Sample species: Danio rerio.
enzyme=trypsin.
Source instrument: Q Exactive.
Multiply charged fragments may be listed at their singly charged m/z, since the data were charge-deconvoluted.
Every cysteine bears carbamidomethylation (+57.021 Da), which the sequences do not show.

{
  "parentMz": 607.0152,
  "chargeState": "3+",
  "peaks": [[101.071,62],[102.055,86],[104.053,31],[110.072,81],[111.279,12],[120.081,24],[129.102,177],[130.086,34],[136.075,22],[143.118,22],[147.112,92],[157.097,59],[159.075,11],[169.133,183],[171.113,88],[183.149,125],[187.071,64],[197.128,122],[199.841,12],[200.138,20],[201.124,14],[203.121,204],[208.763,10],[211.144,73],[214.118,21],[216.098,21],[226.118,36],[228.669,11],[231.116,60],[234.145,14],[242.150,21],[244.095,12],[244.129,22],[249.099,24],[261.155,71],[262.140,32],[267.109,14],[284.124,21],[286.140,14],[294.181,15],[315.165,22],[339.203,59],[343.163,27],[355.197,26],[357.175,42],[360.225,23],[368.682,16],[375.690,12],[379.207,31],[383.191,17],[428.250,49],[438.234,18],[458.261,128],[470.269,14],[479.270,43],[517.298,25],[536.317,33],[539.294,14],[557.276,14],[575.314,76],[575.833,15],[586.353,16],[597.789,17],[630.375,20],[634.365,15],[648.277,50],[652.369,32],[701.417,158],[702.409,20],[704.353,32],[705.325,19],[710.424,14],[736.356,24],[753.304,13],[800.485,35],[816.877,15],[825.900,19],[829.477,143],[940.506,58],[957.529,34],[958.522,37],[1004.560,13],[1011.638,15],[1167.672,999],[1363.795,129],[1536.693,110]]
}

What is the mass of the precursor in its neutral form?
Take the m/z, subtract 1.00728, multiply what remains by 3, and you get 1818.024 Da.

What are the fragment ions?
147.112 = y1 +K, 262.140 = y2 +D, 458.261 = y4 +PV, 586.353 = y5 +K, 829.477 = y8 +GSV, 957.529 = y9 +Q, 479.270 = y9 2+, 1167.672 = y11 +PI, 1363.795 = y13 +PV, 171.113 = b2 +LG, 652.369 = b7, 129.102 = y1-H2O, 130.086 = y1-NH3, 244.129 = y2-H2O, 940.506 = y9-NH3, 470.269 = y9-H2O 2+, 438.234 = b5-H2O, 143.118 = a2, 157.097 = int. GV, 159.075 = int. GE-CO, 169.133 = int. PV-CO, 183.149 = int. PI-CO, 187.071 = int. GE, 197.128 = int. PV, 211.144 = int. PI, 214.118 = int. GVG, 242.150 = int. IQ, 284.124 = int. GEP, 286.140 = int. VGE, 294.181 = int. PVP, 339.203 = int. PIQ, 343.163 = int. GVGE, 383.191 = int. VGEP, 101.071 = imm. Q, 102.055 = imm. E

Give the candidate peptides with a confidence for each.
{"LGVGEPVPIQGSVKPVDK": "secure"}

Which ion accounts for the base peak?
You are looking at y11 at m/z 1167.672, which corresponds to the last 11 residues (PIQGSVKPVDK), charge 1+.